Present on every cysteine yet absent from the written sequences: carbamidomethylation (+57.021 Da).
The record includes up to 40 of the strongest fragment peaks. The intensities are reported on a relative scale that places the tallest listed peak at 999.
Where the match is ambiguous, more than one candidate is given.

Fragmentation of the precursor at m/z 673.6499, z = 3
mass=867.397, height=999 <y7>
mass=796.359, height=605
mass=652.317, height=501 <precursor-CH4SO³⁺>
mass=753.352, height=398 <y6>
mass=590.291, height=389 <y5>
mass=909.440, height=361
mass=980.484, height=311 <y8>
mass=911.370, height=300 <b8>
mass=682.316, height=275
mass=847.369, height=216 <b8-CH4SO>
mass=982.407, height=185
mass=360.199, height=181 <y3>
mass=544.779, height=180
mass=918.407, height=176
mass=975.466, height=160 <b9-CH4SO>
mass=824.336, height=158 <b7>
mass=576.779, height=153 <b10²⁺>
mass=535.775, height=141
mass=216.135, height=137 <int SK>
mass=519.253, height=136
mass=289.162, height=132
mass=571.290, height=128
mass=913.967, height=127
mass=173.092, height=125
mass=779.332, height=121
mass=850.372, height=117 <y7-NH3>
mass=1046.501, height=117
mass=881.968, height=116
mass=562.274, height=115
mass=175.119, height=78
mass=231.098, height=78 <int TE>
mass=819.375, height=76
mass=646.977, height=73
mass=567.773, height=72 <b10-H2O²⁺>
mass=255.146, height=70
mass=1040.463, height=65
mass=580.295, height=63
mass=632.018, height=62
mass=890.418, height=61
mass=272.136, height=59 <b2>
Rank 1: RDNM[+15.9949]FSGSKINYTENRA - secure, 99%
Modifications: oxidation on M4; Calculated monoisotopic mass: 2017.9276 Da; Mass error: +0.1 ppm; Bond coverage: 8 of 16; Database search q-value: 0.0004; Protein match: Glucose-6-phosphate isomerase (Gpi, P06745); Protein's organism: Mus musculus

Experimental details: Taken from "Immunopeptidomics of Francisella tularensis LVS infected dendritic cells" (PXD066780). The study identifies MHC class II peptides from Francisella tularensis presented by mouse bone marrow-derived dendritic cells infected with the LVS strain or its dsbA deletion mutant, with lipopolysaccharide-stimulated uninfected cells as controls. It also compares the proteomes of in vitro cultured LVS and LVS dsbA mutant bacteria by label-free quantitation. Proteolytic digestion was not part of the sample preparation. MS instrument: Q Exactive.